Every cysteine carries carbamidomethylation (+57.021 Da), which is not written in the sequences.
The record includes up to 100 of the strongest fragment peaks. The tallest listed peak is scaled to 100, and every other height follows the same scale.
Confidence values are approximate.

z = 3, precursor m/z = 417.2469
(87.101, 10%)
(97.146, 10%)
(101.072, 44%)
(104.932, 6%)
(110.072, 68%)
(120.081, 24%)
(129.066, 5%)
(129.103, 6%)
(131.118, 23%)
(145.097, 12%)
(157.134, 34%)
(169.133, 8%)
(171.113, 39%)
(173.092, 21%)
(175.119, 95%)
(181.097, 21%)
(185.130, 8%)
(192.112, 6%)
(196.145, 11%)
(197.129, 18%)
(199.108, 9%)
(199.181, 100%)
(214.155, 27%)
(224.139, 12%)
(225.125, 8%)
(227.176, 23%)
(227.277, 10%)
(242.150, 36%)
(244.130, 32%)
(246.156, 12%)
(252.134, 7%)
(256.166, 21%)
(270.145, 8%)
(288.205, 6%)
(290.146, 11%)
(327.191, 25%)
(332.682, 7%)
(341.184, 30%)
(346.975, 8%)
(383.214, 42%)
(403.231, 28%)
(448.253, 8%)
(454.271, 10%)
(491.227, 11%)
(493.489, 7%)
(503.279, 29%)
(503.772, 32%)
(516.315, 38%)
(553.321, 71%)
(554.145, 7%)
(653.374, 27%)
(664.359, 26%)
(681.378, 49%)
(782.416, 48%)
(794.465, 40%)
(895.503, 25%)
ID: LLQIEHLLDR [99%]
Mods: none | Precursor error: -0.1 ppm | Matched intensity: 49% | Backbone bonds with an ion: 8 of 9 | Source protein: Carbohydrate ABC transporter ATP-binding protein, CUT1 family (Pden_4439, A1BAF9) | Observed mass: 1248.719 Da | Order not fixed by the main ion series: none
Explained peaks: 101.07 [imm Q], 110.07 [imm H], 175.12 [y1], 199.18 [a2], 214.16 [LQ-28 internal], 227.18 [b2], 242.15 [LQ internal], 290.15 [y2], 327.19 [y5(2+)], 403.23 [y3], 448.25 [y7(2+)], 503.28 [y8-18(2+)], 503.77 [y8-17(2+)], 516.32 [y4], 653.37 [y5], 782.42 [y6], 895.50 [y7]

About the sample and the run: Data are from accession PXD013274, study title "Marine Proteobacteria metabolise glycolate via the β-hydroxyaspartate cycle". The sample was prepared from Paracoccus denitrificans PD1222. Digestion protease: trypsin. Source instrument: Q Exactive.